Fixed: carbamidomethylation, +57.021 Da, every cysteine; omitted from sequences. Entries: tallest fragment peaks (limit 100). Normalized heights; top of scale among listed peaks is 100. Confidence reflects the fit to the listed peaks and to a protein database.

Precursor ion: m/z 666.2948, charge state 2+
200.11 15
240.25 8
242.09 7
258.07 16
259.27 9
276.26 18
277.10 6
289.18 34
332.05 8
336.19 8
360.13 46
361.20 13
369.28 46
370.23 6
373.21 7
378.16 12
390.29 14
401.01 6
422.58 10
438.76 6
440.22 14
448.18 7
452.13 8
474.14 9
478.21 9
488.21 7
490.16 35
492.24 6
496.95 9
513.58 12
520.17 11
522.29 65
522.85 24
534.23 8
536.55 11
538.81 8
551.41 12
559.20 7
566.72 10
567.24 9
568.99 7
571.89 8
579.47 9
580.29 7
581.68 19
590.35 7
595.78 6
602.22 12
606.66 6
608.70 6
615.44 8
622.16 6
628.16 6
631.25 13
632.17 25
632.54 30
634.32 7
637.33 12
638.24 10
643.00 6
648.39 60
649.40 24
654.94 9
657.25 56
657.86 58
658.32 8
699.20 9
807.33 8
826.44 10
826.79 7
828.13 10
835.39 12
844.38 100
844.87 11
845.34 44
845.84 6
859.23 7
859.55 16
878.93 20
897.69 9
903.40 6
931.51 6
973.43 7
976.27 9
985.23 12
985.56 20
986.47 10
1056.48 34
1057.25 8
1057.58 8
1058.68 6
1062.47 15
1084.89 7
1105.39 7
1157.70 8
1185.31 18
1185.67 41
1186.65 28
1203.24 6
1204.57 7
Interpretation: [Acetyl]-MDAQPDREAEK, probability 0.99
Modified residues: acetylation on the N-terminus
Chemical formula: C53H86N16O22S
Precursor error: -5.5 ppm
Explained intensity: 35%
Protein match: J domain-containing protein (AB1Y20_004183, A0AB34J8Z5)
Position in protein: 1-11
Species: Prymnesium parvum
Measured neutral mass: 1330.575 Da
Stretches of unproven order: M1-D2, P5-D6, R7-E8
Peak annotations: 276.26 is y2, 289.18 is b2, 332.05 is a3, 360.13 is b3, 361.20 is b3 isotope, 488.21 is b4, 522.29 is y9++, 567.24 is b5-H2O, 615.44 is y5-NH3, 632.54 is y5, 657.25 is p-H2O++, 826.44 is y7-H2O, 844.38 is y7, 985.56 is b8, 986.47 is b8 isotope, 1056.48 is b9, 1185.67 is b10, 1186.65 is b10 isotope

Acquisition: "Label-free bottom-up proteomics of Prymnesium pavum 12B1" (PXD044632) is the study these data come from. The sample analysed here came from Prymnesium parvum. The proteins underwent trypsin digestion. Measured on Orbitrap Fusion (CID). Low-resolution MS/MS; allow 0.5 m/z on fragment masses.